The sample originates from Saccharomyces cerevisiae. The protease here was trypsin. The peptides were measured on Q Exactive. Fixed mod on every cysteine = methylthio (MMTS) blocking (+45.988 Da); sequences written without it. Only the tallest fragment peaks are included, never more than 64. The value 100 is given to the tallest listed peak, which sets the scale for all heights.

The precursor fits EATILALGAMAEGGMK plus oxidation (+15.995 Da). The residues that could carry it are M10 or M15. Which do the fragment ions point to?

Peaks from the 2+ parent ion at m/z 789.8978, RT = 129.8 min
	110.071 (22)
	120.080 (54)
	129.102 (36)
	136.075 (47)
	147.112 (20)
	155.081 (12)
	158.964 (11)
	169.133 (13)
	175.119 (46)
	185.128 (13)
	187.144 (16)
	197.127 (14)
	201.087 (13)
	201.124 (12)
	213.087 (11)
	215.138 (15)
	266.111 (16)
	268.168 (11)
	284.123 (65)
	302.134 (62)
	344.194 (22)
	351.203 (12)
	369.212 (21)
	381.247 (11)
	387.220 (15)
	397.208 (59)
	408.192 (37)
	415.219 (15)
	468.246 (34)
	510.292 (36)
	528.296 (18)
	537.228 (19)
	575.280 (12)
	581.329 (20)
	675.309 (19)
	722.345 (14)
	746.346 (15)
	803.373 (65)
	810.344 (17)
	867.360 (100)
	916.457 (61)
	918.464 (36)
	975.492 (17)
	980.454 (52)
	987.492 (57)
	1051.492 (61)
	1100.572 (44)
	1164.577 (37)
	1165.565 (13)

Modified at M15: EATILALGAMAEGGM[Oxidation]K. y4 at 408.192 and y5 at 537.228 can be explained by M15 but not by M10.

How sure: 99%
Interpreted peaks:
* 129.102 = y1-H2O
* 147.112 = y1
* 185.128 = internal LA
* 187.144 = internal TI-CO
* 197.127 = internal TI-H2O
* 201.087 = b2
* 215.138 = internal TI
* 284.123 = b3-H2O
* 302.134 = b3
* 344.194 = y4-CH4SO
* 397.208 = b4-H2O
* 408.192 = y4
* 415.219 = b4
* 510.292 = b5-H2O
* 528.296 = b5
* 537.228 = y5
* 581.329 = b6-H2O
* 675.309 = y7-CH4SO
* 746.346 = y8-CH4SO
* 803.373 = y9-CH4SO
* 810.344 = y8
* 867.360 = y9
* 916.457 = y10-CH4SO
* 980.454 = y10
* 987.492 = y11-CH4SO
* 1051.492 = y11
* 1100.572 = y12-CH4SO
* 1164.577 = y12